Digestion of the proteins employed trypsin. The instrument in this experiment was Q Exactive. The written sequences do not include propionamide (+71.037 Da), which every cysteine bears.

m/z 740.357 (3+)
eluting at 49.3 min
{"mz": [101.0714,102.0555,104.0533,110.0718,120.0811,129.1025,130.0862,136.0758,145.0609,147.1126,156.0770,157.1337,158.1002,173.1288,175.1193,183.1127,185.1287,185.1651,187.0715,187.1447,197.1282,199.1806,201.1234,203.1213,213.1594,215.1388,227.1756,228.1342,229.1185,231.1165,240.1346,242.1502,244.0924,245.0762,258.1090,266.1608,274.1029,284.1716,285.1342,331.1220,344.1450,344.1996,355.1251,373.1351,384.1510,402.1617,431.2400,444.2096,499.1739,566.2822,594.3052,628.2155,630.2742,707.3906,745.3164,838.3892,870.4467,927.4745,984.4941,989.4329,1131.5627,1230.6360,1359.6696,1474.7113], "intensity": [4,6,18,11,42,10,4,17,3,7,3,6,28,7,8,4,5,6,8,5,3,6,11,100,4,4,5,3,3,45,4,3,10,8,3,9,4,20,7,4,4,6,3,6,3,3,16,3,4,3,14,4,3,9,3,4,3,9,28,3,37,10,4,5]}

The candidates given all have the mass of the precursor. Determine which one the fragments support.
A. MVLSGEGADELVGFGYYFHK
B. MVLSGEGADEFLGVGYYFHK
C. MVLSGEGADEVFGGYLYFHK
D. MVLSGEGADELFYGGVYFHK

C

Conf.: 0.99
Fragment annotation: 102.0555 is imm(E); 104.0533 is imm(M); 110.0718 is imm(H); 120.0811 is imm(F); 129.1025 is y1-18; 130.0862 is y1-17; 136.0758 is imm(Y); 145.0609 is internal SG; 147.1126 is y1; 173.1288 is internal LS-28; 183.1127 is internal LS-18; 185.1651 is internal VL-28; 187.0715 is internal GE; 201.1234 is internal LS; 203.1213 is a2; 213.1594 is internal VL; 229.1185 is internal EV; 231.1165 is b2; 244.0924 is internal GEG; 245.0762 is internal DE; 258.1090 is internal EGA; 266.1608 is y2-18; 274.1029 is internal SGE; 284.1716 is y2; 285.1342 is internal FH; 344.1450 is internal DEV; 344.1996 is b3; 373.1351 is internal EGAD; 431.2400 is b4; 566.2822 is y9(2+); 594.3052 is y4; 707.3906 is y5; 870.4467 is y6; 927.4745 is y7; 984.4941 is y8; 989.4329 is b10; 1131.5627 is y9; 1230.6360 is y10; 1359.6696 is y11; 1474.7113 is y12